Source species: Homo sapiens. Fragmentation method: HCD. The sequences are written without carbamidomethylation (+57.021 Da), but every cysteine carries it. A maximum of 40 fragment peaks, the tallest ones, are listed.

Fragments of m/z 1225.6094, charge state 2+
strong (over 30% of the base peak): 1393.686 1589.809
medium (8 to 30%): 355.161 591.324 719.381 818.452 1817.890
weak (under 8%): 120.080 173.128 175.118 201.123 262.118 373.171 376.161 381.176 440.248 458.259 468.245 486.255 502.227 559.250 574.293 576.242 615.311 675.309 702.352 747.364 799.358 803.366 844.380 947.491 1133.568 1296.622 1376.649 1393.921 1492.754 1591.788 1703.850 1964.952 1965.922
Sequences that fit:
1. N[Deamidated]GISLFNNPVPYWEVQPATFR, confident
Mods: deamidation on N1; Molecular formula: C115H164N28O32; Mass error: -1.0 ppm; Intensity explained: 92%; Cleavages seen: 14 of 20; Protein: Biglycan (BGN, P21810); Location: 333-353; Stretches of unproven order: N1-S4, P17-F20
Ion assignments:
| m/z | ion |
|---|---|
| 1393.686 | y11 |
| 1589.809 | y13 |
| 591.324 | y5 |
| 355.161 | b4-H2O |
| 818.452 | y7 |
| 719.381 | y6 |
| 1817.890 | y15 |
| 576.242 | internal PYWE |
| 468.245 | b5-H2O |
| 373.171 | b4 |
| 486.255 | b5 |
| 947.491 | y8 |
| 1703.850 | y14 |
| 1133.568 | y9 |
| 175.118 | y1 |
| 1964.952 | y16 |
| 1492.754 | y12 |
| 120.080 | F immonium |
| 458.259 | a5 |
| 574.293 | y5-NH3 |
| 844.380 | b8-NH3 |
| 702.352 | y6-NH3 |
| 675.309 | internal PYWEV |
| 201.123 | internal IS |
| 262.118 | internal FN |
| 376.161 | internal FNN |
| 803.366 | internal PYWEVQ |
| 1296.622 | y10 |
| 747.364 | b7 |
| 615.311 | b6-H2O |
| 173.128 | internal IS-CO |
| 1376.649 | y11-NH3 |